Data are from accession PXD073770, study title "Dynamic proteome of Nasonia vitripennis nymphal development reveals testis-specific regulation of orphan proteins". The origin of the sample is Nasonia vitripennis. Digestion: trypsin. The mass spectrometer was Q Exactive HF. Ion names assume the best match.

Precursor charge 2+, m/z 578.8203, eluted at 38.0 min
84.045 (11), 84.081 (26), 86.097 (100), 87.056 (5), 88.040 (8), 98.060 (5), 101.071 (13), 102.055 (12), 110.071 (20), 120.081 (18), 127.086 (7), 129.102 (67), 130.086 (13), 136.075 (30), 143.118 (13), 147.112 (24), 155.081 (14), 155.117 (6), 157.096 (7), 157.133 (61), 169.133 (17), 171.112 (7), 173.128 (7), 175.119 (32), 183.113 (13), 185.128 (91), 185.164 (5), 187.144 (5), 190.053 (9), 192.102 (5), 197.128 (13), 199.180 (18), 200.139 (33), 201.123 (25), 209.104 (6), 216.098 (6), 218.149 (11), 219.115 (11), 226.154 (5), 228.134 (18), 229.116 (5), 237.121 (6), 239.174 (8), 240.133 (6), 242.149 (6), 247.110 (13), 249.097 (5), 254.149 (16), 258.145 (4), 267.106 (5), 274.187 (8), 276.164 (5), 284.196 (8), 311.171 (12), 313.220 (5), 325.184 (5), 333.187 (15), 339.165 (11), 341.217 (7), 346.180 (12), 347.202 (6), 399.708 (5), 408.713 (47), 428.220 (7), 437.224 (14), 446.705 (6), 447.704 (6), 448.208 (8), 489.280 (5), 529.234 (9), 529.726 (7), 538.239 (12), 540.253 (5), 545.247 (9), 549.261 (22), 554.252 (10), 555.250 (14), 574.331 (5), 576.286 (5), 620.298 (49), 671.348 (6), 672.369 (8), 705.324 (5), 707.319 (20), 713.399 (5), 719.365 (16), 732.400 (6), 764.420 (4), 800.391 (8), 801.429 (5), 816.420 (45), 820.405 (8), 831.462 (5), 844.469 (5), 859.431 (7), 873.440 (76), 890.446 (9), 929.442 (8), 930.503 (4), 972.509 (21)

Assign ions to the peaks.
175.12 -> y1 +R | 333.19 -> y3 +AS | 549.26 -> y5 +TD | 620.30 -> y6 +A | 719.37 -> y7 +V | 816.42 -> y8 +P | 408.71 -> y8^2 | 873.44 -> y9 +G | 437.22 -> y9^2 | 972.51 -> y10 +V | 185.13 -> b2 +AL | 284.20 -> b3 +V | 341.22 -> b4 +G | 399.71 -> y8-H2O^2 | 428.22 -> y9-H2O^2 | 157.13 -> a2 | 313.22 -> a4 | 127.09 -> int(GP-CO) | 129.10 -> int(VG-CO) | 143.12 -> int(VA-CO) | 155.08 -> int(GP) | 157.10 -> int(VG) | 169.13 -> int(PV-CO) | 171.11 -> int(VA) | 197.13 -> int(PV) | 254.15 -> int(VGP) | 325.18 -> int(GPVA) | 86.10 -> immonium L/I | 88.04 -> immonium D

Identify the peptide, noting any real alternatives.
  ALVGPVATDASR (prob. 99%)

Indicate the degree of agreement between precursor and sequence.
Error in ppm: +1.1 (calculated m/z 578.8197).